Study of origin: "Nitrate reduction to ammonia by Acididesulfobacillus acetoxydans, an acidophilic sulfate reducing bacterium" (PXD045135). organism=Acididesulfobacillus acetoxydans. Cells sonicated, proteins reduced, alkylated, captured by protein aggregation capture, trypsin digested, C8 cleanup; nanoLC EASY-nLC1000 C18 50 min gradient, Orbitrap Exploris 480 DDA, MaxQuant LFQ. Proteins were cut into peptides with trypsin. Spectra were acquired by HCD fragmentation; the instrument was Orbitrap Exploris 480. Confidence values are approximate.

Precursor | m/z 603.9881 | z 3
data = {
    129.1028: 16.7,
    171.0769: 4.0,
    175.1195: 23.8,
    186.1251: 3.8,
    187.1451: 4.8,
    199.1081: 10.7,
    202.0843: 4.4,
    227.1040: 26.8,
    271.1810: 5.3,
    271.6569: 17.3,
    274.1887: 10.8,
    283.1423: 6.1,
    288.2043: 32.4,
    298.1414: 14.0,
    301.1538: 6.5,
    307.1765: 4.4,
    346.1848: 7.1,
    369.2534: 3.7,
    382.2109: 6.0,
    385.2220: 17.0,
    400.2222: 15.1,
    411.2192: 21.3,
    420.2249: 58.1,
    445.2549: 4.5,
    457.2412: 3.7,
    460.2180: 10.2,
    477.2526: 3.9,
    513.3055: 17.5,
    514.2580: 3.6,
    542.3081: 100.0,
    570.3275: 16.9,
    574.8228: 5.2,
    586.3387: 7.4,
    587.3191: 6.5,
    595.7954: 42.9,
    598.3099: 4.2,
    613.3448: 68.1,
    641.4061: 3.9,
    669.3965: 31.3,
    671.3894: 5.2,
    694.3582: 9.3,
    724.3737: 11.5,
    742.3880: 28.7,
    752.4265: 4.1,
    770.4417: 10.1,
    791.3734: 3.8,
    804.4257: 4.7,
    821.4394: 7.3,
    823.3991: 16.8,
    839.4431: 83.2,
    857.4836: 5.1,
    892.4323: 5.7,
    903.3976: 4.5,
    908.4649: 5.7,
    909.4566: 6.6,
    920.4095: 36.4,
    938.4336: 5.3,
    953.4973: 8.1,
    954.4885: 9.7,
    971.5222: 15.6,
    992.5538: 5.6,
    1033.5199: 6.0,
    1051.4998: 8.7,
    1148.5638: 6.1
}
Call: DGKVIGVTSNPEAPVNGR (high)
PTMs: none
Theoretical neutral mass: 1808.9381 Da
Taxon: Acididesulfobacillus acetoxydans
Neutral mass: 1808.942 Da
Annotation:
- 542.31: y5
- 839.44: y8
- 613.34: y6
- 420.22: y8^2+
- 669.40: b7
- 742.39: y7
- 227.10: int PE
- 175.12: y1
- 411.22: y8-18^2+
- 513.31: b5
- 271.66: y5^2+
- 570.33: b6
- 971.52: b10
- 400.22: b4
- 298.14: int PEA
- 724.37: y7-18
- 199.11: int PE-28
- 770.44: b8
- 954.49: b10-17
- 821.44: y8-18
- 346.18: y3
- 301.15: b3
- 283.14: b3-18
- 382.21: b4-18
- 857.48: b9
- 445.25: y4
- 307.18: y6^2+
- 202.08: int SN
- 598.31: precursor-17^3+
- 477.25: y9^2+
- 641.41: a7
- 186.13: int GK
- 369.25: int VIGV
Apparently also in the isolation window: RLDEYGGELR, charge 2, m/z 604.31; its peaks: y2 288.20, b3 385.22, y6 694.36, b7 791.37, y7 823.40, y8 938.43